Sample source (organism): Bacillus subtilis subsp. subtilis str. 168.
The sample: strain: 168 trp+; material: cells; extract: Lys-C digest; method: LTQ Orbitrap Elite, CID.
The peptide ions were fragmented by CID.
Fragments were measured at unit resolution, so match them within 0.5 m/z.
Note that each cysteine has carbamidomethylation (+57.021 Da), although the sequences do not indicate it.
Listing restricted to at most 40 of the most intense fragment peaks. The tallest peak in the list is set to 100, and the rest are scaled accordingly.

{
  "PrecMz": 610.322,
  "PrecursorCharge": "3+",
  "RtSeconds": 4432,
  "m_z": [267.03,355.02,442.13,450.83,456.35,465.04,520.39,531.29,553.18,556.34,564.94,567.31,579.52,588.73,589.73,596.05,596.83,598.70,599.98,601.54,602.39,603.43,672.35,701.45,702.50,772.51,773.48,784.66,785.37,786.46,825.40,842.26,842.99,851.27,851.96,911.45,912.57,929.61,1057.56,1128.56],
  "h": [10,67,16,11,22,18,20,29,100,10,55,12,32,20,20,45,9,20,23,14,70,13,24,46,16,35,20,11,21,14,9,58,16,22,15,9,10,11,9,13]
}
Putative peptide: [Carbamyl]-ELRDDLGSQAVALRDK - likely
Fragment annotation: {"y4": 531.29, "y5": 602.39, "y6": 701.45, "y7": 772.51, "y8++": 450.83, "y11++": 579.52, "y15+++": 553.18, "b5": 672.35, "b6": 785.37, "b9": 1057.56, "b10": 1128.56, "b10++": 564.94, "b14++": 784.66, "b7-NH3": 825.40, "b8-H2O": 911.45, "b8-H2O++": 456.35, "b9-H2O++": 520.39, "b15++ or b7": 842.26, "y5 isotope": 603.43, "y6 isotope": 702.50, "y7 isotope": 773.48, "b6 isotope": 786.46}